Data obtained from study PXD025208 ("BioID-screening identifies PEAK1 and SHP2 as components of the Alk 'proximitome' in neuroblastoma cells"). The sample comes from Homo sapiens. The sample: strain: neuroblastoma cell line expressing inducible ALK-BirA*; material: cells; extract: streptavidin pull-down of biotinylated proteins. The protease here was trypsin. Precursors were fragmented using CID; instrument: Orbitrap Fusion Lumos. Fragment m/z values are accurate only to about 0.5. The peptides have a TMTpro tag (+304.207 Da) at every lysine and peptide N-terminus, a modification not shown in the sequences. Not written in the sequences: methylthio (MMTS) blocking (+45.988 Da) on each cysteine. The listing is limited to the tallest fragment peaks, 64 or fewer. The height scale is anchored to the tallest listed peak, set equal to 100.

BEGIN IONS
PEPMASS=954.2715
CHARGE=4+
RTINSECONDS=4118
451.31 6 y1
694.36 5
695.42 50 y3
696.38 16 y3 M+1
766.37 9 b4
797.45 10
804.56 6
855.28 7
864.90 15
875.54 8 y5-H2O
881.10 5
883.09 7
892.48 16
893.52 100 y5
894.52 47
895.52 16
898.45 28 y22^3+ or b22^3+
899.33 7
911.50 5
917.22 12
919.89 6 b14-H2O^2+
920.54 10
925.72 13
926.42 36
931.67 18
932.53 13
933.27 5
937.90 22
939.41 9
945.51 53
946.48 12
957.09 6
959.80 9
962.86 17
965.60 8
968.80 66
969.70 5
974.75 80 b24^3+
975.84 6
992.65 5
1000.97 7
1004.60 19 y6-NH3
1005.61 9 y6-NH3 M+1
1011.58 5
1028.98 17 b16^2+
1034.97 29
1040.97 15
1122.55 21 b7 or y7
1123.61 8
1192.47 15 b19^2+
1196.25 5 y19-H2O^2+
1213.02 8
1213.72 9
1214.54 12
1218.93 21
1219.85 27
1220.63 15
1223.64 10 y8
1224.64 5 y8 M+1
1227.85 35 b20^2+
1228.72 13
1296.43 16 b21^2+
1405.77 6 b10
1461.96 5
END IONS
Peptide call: TNFVQPMPGEGLR(me2)PSLPTQAHTTQPTPFK
Match confidence: 80%
Next best: none of these (20%)
Measured neutral mass: 3813.057 Da